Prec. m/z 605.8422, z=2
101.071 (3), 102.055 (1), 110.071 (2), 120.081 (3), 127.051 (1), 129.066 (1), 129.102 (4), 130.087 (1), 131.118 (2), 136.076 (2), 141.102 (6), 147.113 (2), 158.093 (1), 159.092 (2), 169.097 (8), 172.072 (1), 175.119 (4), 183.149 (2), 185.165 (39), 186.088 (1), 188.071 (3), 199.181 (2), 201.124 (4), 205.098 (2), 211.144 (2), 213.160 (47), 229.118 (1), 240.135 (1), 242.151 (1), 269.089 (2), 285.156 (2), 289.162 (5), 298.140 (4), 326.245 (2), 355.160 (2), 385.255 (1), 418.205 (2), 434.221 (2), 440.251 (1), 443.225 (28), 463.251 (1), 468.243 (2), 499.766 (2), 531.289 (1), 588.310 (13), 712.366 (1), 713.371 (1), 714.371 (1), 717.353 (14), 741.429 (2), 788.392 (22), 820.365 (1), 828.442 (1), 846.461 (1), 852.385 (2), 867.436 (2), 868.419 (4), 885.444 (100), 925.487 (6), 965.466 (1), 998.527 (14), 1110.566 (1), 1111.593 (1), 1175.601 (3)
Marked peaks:
* 175.119 = y1 +R
* 289.162 = y2 +N
* 418.205 = y3 +E
* 531.289 = y4 +I
* 588.310 = y5 +G
* 717.353 = y6 +E
* 788.392 = y7 +A
* 885.444 = y8 +P
* 443.225 = y8 2+
* 998.527 = y9 +I
* 499.766 = y9 2+
* 213.160 = b2 +VI
* 326.245 = b3 +I
* 158.093 = y1-NH3
* 867.436 = y8-H2O
* 868.419 = y8-NH3
* 434.221 = y8-H2O 2+
* 185.165 = a2
* 141.102 = int(PA-CO)
* 169.097 = int(PA)
* 183.149 = int(IP-CO)
* 211.144 = int(IP)
* 298.140 = int(PAE)
* 355.160 = int(PAEG)
* 468.243 = int(PAEGI)
* 102.055 = immonium E
Assignment: VIIPAEGIENR [near certain, 99%]
Modified residues: none
Calculated mass: 1209.6717 Da
Precursor mass error: -1.6 ppm
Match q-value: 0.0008
Peptide ends: one end was not made by the enzyme
Order not fixed by the main ion series: V1-I2

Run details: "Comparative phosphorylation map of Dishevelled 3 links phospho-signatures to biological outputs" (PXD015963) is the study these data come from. Sampled organism(s): Homo sapiens. Sample conditions: strain: HEK293T; material: cells, anti-FLAG immunoprecipitate (DVL3 gel band); genotype: FLAG-DVL3 overexpression; treatment: PKCδ co-expression; extract: unenriched digest. Proteins were digested with trypsin. Precursors were fragmented using HCD; instrument: LTQ Orbitrap Elite.